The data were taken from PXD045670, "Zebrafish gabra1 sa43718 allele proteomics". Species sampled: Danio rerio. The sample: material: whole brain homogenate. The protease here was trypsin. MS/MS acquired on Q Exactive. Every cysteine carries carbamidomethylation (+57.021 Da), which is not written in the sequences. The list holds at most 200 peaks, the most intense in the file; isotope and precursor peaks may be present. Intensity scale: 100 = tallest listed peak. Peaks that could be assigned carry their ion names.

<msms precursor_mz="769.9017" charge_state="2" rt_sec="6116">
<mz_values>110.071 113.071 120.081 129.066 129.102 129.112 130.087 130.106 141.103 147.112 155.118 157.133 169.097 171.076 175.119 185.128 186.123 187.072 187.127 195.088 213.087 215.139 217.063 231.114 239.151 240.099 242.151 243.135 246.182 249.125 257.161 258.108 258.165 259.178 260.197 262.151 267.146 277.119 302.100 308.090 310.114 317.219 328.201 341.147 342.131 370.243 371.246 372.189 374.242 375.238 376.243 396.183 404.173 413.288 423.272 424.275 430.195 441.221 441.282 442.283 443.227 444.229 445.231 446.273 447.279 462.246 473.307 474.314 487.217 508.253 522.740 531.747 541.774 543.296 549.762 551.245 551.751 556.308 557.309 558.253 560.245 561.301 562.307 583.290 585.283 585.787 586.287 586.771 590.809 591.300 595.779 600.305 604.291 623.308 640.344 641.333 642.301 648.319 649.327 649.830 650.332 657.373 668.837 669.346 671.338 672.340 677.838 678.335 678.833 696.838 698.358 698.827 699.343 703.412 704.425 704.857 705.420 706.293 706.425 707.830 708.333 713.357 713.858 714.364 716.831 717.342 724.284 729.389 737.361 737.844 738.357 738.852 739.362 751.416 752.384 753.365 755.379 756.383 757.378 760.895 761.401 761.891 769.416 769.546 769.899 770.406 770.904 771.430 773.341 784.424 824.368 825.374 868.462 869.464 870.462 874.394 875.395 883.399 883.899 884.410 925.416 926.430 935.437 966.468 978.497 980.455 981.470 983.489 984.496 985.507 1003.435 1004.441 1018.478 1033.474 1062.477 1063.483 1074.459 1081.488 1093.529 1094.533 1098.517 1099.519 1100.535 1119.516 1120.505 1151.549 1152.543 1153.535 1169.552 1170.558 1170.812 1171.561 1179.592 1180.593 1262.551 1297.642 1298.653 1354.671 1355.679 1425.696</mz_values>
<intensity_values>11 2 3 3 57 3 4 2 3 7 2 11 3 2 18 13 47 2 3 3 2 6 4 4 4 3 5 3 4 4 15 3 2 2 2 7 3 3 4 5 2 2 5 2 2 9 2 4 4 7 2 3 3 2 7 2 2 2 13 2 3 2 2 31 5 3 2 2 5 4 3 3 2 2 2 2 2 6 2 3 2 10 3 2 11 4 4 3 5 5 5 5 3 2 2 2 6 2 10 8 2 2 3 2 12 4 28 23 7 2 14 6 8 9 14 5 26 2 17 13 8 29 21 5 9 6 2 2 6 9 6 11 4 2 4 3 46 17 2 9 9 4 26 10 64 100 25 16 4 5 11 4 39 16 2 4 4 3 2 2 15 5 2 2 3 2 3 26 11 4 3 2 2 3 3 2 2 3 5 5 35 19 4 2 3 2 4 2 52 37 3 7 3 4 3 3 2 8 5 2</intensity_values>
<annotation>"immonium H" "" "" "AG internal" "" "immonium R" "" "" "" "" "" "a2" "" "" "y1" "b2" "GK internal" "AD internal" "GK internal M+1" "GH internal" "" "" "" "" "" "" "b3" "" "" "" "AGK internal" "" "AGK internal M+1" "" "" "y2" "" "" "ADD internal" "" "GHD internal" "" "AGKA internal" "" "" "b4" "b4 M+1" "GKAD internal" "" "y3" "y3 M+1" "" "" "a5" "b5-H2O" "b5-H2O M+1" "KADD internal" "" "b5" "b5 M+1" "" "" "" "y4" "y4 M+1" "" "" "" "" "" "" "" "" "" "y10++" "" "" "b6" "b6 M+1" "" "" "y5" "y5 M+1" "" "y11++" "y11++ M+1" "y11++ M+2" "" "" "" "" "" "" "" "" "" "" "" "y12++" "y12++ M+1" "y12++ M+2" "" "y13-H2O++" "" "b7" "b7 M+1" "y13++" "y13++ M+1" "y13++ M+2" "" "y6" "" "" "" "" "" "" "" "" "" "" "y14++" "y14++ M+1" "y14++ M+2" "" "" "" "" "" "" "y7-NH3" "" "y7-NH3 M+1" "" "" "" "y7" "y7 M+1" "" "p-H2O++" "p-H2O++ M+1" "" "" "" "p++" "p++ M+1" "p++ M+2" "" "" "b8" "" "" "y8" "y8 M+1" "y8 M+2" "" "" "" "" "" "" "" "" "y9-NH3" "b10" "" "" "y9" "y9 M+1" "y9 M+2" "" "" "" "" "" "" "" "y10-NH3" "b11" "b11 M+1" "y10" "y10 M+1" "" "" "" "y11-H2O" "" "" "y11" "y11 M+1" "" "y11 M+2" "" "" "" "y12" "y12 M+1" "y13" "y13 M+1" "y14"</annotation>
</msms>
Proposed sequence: IAGKADDIGHDALSR, probability 99%
Mods: none
Mass error: +2.6 ppm
Intensity explained: 64%
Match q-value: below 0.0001
Order not fixed by the main ion series: none